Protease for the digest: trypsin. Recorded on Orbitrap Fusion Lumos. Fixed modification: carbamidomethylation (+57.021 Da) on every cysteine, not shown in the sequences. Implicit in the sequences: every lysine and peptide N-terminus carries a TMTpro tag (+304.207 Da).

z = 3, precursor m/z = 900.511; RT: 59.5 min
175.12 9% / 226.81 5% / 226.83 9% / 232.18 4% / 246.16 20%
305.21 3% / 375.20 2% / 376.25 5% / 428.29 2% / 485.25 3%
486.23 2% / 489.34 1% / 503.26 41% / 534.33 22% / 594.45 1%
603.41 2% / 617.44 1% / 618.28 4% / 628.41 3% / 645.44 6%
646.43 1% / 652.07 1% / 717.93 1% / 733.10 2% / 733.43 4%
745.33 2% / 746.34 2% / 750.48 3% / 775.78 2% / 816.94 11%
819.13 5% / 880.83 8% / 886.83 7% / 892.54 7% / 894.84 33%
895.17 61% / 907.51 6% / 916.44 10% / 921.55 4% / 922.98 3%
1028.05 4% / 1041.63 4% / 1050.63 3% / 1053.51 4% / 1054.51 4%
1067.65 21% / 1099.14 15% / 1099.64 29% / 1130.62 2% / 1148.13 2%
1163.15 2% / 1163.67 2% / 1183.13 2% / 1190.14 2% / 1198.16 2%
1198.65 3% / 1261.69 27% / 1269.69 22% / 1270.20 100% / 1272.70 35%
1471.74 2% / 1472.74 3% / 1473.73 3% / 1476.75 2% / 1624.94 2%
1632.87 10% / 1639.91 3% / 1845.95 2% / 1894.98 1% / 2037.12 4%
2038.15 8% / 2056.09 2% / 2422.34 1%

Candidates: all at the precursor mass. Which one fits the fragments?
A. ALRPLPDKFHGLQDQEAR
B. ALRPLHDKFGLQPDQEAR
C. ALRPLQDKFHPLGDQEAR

A (ALRPLPDKFHGLQDQEAR).

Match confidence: 99%
Labelled peaks:
- 175.12: y1
- 246.16: y2
- 375.20: y3
- 503.26: y4
- 618.28: y5
- 746.34: y6
- 916.44: y8
- 1053.51: y9
- 1632.87: y11
- 816.94: y11++
- 922.98: y13++
- 1028.05: y15++
- 376.25: b1
- 489.34: b2
- 645.44: b3
- 428.29: b5++
- 1067.65: b7
- 534.33: b7++
- 750.48: b8++
- 892.54: b10++
- 1041.63: b13++
- 1099.14: b14++
- 485.25: y4-H2O
- 486.23: y4-NH3
- 628.41: b3-NH3
- 1050.63: b7-NH3
- 617.44: a3
- 894.84: precursor-NH3+++
- 305.21: intact tag
- 895.17: precursor-NH3+++ 13C
- 1054.51: y9 13C
- 1099.64: b14++ 13C